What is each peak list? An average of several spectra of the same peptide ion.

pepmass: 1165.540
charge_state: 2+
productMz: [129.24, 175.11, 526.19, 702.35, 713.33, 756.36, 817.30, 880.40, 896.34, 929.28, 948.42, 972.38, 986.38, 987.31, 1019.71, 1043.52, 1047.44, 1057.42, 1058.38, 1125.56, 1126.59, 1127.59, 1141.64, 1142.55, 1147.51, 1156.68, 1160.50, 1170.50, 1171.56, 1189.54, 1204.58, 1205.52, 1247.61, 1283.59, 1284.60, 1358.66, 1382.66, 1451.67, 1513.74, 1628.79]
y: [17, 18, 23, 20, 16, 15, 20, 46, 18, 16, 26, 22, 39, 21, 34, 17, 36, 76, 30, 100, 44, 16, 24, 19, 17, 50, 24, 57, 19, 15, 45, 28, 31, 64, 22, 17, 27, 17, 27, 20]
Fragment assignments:
175.11: y1 +R
713.33: y7
929.28: y9 +SE
986.38: y10 +G
1057.42: y11 +A
1170.50: y12 +I
1283.59: y13 +I
1382.66: y14 +V
1513.74: y15 +M
1628.79: y16 +D
1019.71: y20 2+
702.35: b6
817.30: b7 +D
948.42: b8 +M
1047.44: b9 +V
1160.50: b10 +I
1156.68: precursor-H2O 2+
987.31: y10 isotope
1058.38: y11 isotope
1171.56: y12 isotope
1284.60: y13 isotope
Candidate: YKSEGHDMVIIAGSEYGSGSSR
ID confidence: confident
Next best: none
PTMs: none
Calculated monoisotopic mass: 2329.0645 Da
Cleavages seen: 11 of 21
Order not shown by the fragments: Y1-K2, S3-H6, S14-E15, Y16-S21

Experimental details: The specimen is from Zea mays. The data were collected using HCD fragmentation. Fragment tolerance: 0.5 m/z.